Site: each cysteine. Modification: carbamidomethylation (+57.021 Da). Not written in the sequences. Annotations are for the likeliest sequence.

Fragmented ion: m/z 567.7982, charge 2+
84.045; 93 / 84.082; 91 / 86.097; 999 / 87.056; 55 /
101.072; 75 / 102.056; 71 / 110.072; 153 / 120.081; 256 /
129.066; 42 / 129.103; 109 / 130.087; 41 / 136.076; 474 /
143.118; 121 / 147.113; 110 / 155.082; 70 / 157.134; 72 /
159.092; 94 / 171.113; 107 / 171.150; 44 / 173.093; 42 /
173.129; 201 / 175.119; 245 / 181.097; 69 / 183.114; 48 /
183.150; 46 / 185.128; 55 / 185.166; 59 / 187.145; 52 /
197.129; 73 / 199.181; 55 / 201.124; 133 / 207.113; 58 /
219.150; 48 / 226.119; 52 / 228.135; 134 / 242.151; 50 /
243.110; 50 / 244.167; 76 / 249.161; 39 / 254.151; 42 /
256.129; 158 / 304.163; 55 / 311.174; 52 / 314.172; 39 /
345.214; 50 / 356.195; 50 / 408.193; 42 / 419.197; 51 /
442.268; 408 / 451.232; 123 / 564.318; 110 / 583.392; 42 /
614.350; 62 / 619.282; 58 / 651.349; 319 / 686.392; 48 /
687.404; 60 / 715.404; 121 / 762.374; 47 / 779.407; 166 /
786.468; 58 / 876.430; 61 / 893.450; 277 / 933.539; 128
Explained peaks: y1 +R 175.119; y2 +E 304.163; y3 +F 451.232; y4 +L 564.318; y5 +S 651.349; y6 +Q 779.407; y7 +N 893.450; b2 +AG 129.066; b3 +L 242.151; b4 +N 356.195; y6-NH3 762.374; y7-NH3 876.430; a2 101.072; Imm-E-H2O 84.045; Imm-L/I 86.097; Imm-N 87.056; Imm-E 102.056; Imm-F 120.081
Top candidate: AGLNQSLFER
Match confidence: almost certain, 99%
PTMs: none; Chemical formula: C49H79N15O16; Theoretical neutral mass: 1133.5829 Da; Precursor mass error: -0.9 ppm; Bonds covered: 8 of 9; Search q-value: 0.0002; Protein match: Upf1 domain-containing protein (SMACR_07821, A0A8S8ZTA6); Location: 663-672; Organism: Sordaria macrospora; Stretches of unproven order: A1-G2

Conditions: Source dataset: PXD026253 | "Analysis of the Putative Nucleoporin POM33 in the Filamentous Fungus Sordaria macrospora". Sample from Sordaria macrospora. Conditions of this sample: material: mycelium; medium: biomalt maize medium (BMM), liquid; time: 3 days growth; extract: anti-TagRFP-T pulldown, in-gel tryptic digest. Enzyme: trypsin. Instrument of acquisition: Q Exactive HF. Where isotope peaks gave a fragment's charge, it was converted to its singly charged m/z.